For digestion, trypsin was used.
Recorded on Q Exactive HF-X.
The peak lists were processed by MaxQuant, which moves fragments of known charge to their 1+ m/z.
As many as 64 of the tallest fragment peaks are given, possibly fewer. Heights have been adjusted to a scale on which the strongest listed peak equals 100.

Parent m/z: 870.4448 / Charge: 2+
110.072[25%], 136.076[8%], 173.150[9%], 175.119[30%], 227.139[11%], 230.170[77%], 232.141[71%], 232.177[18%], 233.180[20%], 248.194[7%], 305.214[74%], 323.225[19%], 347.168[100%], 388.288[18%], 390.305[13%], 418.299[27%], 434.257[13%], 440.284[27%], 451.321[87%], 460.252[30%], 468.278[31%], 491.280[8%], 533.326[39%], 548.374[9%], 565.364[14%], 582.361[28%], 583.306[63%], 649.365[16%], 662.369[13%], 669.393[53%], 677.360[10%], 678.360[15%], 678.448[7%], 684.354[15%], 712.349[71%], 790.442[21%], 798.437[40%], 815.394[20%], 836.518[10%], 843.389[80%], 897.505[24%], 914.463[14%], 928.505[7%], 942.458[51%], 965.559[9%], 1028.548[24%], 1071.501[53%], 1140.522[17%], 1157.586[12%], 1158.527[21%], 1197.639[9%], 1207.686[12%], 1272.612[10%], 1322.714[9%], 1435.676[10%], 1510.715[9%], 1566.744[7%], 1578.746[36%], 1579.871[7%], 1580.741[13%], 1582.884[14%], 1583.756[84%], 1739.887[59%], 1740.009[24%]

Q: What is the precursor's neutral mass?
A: 1738.875 Da, which is the difference m/z − 1.00728 multiplied by 2.

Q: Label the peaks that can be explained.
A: 451.321 = y1 +K[TMTpro], 582.361 = y2 +M, 669.393 = y3 +S, 798.437 = y4 +E, 897.505 = y5 +V, 1028.548 = y6 +M, 1157.586 = y7 +E, 1272.612 = y8 +D, 468.278 = b1 +[TMTpro]-Y, 583.306 = b2 +D, 712.349 = b3 +E, 843.389 = b4 +M, 942.458 = b5 +V, 1071.501 = b6 +E, 1158.527 = b7 +S, 1140.522 = b7-H2O, 440.284 = a1, 684.354 = a3, 815.394 = a4, 914.463 = a5, 1739.887 = p, 136.076 = immonium Y, 305.214 = cleaved tag

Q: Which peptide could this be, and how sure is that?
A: [TMTpro]-YDEMVESMK[TMTpro]
Probability correct: 99%

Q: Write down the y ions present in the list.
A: y1, y2, y3, y4, y5, y6, y7 and y8.